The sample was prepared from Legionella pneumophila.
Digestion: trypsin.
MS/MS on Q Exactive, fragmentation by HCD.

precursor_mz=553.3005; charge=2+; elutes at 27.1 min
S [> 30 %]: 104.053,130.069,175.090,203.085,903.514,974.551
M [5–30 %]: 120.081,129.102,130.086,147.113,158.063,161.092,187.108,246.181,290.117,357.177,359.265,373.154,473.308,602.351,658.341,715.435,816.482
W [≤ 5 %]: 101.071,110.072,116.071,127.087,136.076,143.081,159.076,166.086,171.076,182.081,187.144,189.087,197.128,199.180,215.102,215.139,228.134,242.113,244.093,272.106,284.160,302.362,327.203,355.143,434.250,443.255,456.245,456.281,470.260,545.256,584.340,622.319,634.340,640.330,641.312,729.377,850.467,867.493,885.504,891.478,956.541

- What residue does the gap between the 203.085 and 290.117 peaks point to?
  The residue mass of serine (S) is 87.032, which matches the gap of 87.032.

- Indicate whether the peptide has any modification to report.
  Modifications to report: none.

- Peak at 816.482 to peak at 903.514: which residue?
  The interval measures 87.032 and matches serine (S), residue mass 87.032.

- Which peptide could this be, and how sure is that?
  MASTIENLVK
Assignment confidence: almost certain

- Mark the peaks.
  104.053 = M immonium, 129.102 = y1-18, 130.086 = y1-17, 147.113 = y1, 159.076 = internal-AS, 161.092 = internal-ST-28, 171.076 = internal-ST-18, 175.090 = a2, 187.144 = internal-TI-28, 189.087 = internal-ST, 197.128 = internal-TI-18, 203.085 = b2, 215.139 = internal-TI, 228.134 = internal-NL, 244.093 = internal-EN, 246.181 = y2, 272.106 = b3-18, 290.117 = b3, 327.203 = internal-NLV, 357.177 = internal-IEN, 359.265 = y3, 373.154 = b4-18, 443.255 = y8-18^2, 456.245 = internal-ENLV, 456.281 = y4-17, 470.260 = internal-IENL, 473.308 = y4, 584.340 = y5-18, 602.351 = y5, 715.435 = y6, 816.482 = y7, 885.504 = y8-18, 903.514 = y8, 956.541 = y9-18, 974.551 = y9

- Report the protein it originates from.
  27 kDa outer membrane protein (dsbA_2, A0A128ZWM7), residues 115 to 124 (other genes whose proteins hold it: 3).

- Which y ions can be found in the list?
  y1, y2, y3, y4, y5, y6, y7, y8 and y9.

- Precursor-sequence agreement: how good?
  Computed m/z 553.2997, giving +1.4 ppm error.